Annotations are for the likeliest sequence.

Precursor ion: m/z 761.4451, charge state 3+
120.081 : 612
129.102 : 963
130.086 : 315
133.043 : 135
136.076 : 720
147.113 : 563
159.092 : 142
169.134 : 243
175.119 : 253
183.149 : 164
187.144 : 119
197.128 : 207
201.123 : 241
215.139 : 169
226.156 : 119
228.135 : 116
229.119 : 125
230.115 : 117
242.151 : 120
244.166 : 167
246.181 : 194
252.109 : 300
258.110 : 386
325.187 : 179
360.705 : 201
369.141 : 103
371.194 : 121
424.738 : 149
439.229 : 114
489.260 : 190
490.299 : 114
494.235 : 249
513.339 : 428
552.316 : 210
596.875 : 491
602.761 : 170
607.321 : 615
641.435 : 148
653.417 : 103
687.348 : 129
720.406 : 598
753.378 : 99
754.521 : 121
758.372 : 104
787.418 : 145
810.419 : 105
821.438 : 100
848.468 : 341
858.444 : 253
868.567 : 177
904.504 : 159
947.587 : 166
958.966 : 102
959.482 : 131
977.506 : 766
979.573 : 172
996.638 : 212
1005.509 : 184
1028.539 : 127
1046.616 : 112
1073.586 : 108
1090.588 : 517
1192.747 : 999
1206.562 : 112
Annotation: 147.113 is y1+ +K, 246.181 is y2+ +V, 513.339 is y5+ +PAV, 641.435 is y6+ +K, 754.521 is y7+ +L, 868.567 is y8+ +N, 1192.747 is y11+ +PVQ, 596.875 is y11++, 653.417 is y12++ +L, 252.109 is b2+ +HN, 494.235 is b4+ +LE, 607.321 is b5+ +L, 720.406 is b6+ +I, 360.705 is b6++, 848.468 is b7+ +Q, 424.738 is b7++, 977.506 is b8+ +E, 489.260 is b8++, 1090.588 is b9+ +L, 129.102 is y1-H2O+, 130.086 is y1-NH3+, 490.299 is y9-NH3++, 169.134 is internal PV-CO, 197.128 is internal PV, 226.156 is internal KP, 228.135 is internal NL, 230.115 is internal QE-CO, 242.151 is internal IQ, 258.110 is internal QE, 325.187 is internal PVQ, 371.194 is internal IQE, 439.229 is internal PVQN, 552.316 is internal PVQNL
Candidates, best first:
1) HNLELIQELPVQNLKPAVVK (prob. 0.99)
Modified residues: none
Molecular formula: C104H176N28O29
Theoretical neutral mass: 2281.3158 Da
Error: -1.0 ppm
Matched intensity: 65%
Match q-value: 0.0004
Measured neutral mass: 2281.313 Da
Order taken from the database: H1-N2, L3-E4, P10-Q12, P16-V18

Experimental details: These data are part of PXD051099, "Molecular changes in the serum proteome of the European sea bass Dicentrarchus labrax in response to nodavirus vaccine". The specimen is from Dicentrarchus labrax. Experimental condition: material: blood serum. The peptides come from proteins digested with trypsin. The instrument was Orbitrap Exploris 480.